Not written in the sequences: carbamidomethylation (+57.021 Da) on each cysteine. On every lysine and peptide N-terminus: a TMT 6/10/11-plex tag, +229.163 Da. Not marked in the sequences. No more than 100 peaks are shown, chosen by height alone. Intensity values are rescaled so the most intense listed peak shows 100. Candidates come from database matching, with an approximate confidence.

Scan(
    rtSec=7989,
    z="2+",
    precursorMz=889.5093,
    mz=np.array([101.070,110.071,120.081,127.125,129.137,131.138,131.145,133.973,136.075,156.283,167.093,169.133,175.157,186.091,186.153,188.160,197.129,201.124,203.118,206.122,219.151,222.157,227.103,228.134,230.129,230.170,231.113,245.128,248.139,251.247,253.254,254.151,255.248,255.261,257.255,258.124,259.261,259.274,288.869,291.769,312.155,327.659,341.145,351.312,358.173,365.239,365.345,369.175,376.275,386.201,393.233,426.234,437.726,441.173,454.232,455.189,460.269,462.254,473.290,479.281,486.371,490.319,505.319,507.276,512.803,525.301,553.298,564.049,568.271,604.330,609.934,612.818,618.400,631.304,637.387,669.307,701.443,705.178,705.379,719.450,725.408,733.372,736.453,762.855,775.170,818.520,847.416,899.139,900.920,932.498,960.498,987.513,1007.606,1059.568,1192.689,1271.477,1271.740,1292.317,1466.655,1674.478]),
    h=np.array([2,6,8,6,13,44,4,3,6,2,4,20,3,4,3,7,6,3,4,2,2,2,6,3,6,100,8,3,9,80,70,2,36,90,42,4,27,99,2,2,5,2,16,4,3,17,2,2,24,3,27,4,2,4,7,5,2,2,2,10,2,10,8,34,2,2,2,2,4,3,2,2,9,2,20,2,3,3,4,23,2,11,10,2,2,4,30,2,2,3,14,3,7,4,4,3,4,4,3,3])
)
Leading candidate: YNPENLVTLEK
Probability: 99%
Modifications: only the fixed ones
Theoretical neutral mass: 1777.0027 Da
Error: +0.7 ppm
Intensity explained: 38%
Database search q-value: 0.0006
Observed mass: 1777.004 Da
Stretches of unproven order: none
Peak annotations: reporter ion = 127.125, reporter ion = 129.137, reporter ion = 131.138, reporter ion = 131.145, immonium Y = 136.075, intact tag = 230.170, int. NPE = 341.145, a1 = 365.239, y1 = 376.275, b1 = 393.233, int. PENL = 454.232, int. NPEN = 455.189, a2 = 479.281, y2 = 505.319, b2 = 507.276, int. PENLV = 553.298, b3 = 604.330, y3 = 618.400, y4-18 = 701.443, a4 = 705.379, y4 = 719.450, b4 = 733.372, y5 = 818.520, b5 = 847.416, a6 = 932.498, b6 = 960.498, b7 = 1059.568, y9 = 1271.740

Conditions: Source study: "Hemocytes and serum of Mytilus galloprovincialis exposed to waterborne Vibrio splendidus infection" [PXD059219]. Sample from Mytilus galloprovincialis. The digest was prepared with trypsin. Spectra were acquired on LTQ Orbitrap Elite.